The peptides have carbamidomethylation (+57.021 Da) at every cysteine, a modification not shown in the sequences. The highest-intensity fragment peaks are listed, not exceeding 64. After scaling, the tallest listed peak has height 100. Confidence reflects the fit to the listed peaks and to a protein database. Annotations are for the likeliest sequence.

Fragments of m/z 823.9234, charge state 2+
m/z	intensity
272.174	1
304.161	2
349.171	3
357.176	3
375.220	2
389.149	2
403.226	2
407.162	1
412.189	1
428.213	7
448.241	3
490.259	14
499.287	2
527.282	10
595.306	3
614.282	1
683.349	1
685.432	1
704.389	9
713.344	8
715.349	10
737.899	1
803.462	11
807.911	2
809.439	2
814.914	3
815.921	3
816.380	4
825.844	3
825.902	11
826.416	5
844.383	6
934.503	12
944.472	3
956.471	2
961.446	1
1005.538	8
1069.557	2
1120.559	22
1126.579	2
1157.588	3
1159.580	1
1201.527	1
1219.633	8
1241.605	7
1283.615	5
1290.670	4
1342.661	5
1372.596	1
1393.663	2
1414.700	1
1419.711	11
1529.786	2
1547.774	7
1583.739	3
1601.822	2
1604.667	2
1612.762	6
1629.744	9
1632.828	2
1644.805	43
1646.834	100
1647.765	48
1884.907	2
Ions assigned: 1646.834 = p | 1120.559 = y9 | 490.259 = y4 | 934.503 = y7 | 1419.711 = y12 | 803.462 = y6 | 527.282 = b5 | 704.389 = y5 | 1219.633 = y10 | 1005.538 = y8 | 713.344 = b7 | 1547.774 = y13 | 428.213 = b4 | 844.383 = b8 | 1290.670 = y11 | 357.176 = b3 | 1157.588 = b10 | 814.914 = p-18^2+ | 499.287 = a5 | 403.226 = y3 | 304.161 = y2
Leading candidate: VQEAVDAMVK[+86.0368]SVER
How sure: good
Other candidates: none found
Share of listed intensity explained: 54%
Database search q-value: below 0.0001
Protein's organism: Mus musculus
Neutral mass: 1645.832 Da

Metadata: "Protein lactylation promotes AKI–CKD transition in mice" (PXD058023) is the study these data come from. This sample is of Mus musculus origin. Sample details: material: kidney. Digested with trypsin. Instrument | timsTOF Pro. Fragments with a clear isotope pattern were recalculated as singly charged ions.